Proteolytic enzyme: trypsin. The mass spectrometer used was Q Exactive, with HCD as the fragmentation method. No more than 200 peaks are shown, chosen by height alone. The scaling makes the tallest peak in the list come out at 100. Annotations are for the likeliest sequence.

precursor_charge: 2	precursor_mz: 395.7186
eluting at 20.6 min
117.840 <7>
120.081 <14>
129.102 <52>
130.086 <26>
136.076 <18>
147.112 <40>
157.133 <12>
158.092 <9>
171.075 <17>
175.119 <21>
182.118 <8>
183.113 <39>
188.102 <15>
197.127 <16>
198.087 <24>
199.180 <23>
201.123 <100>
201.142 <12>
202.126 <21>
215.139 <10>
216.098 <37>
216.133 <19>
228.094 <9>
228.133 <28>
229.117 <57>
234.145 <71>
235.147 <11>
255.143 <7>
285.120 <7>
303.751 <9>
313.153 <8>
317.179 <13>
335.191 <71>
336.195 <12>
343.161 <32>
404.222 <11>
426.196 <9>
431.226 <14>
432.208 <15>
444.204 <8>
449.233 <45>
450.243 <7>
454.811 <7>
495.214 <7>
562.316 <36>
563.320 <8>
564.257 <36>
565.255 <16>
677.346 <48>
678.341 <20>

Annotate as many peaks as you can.
147.112	y1 +K
234.145	y2 +S
335.191	y3 +T
449.233	y4 +N
562.316	y5 +I
677.346	y6 +D
229.117	b2 +ID
129.102	y1-H2O
130.086	y1-NH3
216.133	y2-H2O
317.179	y3-H2O
431.226	y4-H2O
432.208	y4-NH3
201.123	a2
188.102	int(NT-CO)
198.087	int(NT-H2O)
216.098	int(NT)
228.133	int(IN)
343.161	int(DIN)
444.204	int(DINT)
202.126	a2 isotope
235.147	y2 isotope
336.195	y3 isotope
563.320	y5 isotope

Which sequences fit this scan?
IDINTSK
Certainty: almost certain
Alternative assignments: nothing close